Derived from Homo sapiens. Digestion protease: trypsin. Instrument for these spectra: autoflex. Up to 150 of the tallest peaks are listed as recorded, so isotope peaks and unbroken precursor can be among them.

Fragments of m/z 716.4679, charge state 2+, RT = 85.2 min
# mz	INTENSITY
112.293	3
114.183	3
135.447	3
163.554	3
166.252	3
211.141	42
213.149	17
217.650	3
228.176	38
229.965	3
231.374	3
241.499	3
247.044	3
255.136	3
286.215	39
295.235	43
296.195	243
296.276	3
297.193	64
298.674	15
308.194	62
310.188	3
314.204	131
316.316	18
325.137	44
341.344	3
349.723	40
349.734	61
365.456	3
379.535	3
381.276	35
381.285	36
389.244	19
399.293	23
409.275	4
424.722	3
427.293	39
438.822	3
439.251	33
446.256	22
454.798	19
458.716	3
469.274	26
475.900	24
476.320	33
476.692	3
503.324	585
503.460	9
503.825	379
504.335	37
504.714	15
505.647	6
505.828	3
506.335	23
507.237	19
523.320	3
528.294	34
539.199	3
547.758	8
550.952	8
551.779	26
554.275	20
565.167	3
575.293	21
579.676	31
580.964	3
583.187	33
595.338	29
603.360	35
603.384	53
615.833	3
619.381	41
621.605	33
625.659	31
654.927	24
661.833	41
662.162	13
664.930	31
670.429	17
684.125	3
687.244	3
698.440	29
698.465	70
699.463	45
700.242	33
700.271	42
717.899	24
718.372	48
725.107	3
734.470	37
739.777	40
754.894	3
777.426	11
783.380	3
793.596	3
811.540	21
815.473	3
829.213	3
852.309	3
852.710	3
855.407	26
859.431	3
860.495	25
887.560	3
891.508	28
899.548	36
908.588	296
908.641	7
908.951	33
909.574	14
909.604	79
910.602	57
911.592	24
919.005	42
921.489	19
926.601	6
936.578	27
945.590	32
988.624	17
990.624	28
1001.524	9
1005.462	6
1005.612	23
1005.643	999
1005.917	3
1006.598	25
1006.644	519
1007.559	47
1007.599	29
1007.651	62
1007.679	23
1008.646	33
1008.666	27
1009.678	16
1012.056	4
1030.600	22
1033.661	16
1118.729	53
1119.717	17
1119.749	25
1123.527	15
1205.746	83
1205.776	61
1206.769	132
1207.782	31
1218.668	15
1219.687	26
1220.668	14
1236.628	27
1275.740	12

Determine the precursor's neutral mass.
With 1.00728 as the proton mass, (m/z − 1.00728) × 2 = 1430.921 Da.

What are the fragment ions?
286.215: a3; 296.195: b3-H2O; 308.194: internal LPP; 314.204: b3; 349.734: y6²⁺; 389.244: y3; 399.293: a4; 409.275: b4-H2O; 427.293: b4; 454.798: y8²⁺; 503.324: y9²⁺; 503.825: y9²⁺ isotope; 506.335: b5-H2O; 603.384: y11²⁺; 698.465: y6; 699.463: y6 isotope; 734.470: b7; 811.540: y7; 908.588: y8; 988.624: y9-NH3; 1005.643: y9; 1006.644: y9 isotope; 1007.651: y9 2nd isotope; 1008.646: y9 3rd isotope; 1118.729: y10; 1205.776: y11

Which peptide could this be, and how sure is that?
LLSLPPLPVITLR (confidence 99%)

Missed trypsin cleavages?
Count: 0.